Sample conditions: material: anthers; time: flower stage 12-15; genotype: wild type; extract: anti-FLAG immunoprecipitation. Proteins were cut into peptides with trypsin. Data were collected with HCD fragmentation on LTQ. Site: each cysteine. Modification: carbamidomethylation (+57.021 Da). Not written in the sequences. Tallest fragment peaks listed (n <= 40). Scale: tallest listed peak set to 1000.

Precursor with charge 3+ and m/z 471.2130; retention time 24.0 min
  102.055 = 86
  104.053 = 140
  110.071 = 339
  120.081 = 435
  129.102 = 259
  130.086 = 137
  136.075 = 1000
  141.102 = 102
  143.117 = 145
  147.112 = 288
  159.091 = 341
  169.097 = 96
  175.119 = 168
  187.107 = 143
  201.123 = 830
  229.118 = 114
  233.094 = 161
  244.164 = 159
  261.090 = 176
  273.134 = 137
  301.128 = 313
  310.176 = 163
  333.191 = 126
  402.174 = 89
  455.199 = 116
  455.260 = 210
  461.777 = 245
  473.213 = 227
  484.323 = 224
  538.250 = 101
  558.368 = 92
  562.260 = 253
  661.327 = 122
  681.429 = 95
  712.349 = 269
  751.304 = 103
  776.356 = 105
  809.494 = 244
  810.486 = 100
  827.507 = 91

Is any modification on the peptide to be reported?
None.

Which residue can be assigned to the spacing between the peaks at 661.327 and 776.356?
The residue matching the gap of 115.029 is aspartate (D), residue mass 115.027.

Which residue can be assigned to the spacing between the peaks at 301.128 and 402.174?
It works out to 101.046, which fits threonine (T) (residue mass 101.048).

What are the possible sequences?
{"HYTAYDVDNWK": "99%"}

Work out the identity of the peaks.
y1+ = 147.112, y2+ = 333.191, y4+ = 562.260, y5+ = 661.327, y6+ = 776.356, b2+ = 301.128, b3+ = 402.174, b4+ = 473.213, b6+ = 751.304, y1-H2O+ = 129.102, y1-NH3+ = 130.086, b4-H2O+ = 455.199, a2+ = 273.134, H immonium = 110.071, Y immonium = 136.075, W immonium = 159.091

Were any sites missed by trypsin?
It has none.

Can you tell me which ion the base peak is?
m/z 136.075, ion Y immonium, the immonium ion of tyrosine.

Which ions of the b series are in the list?
b2, b3, b4 and b6.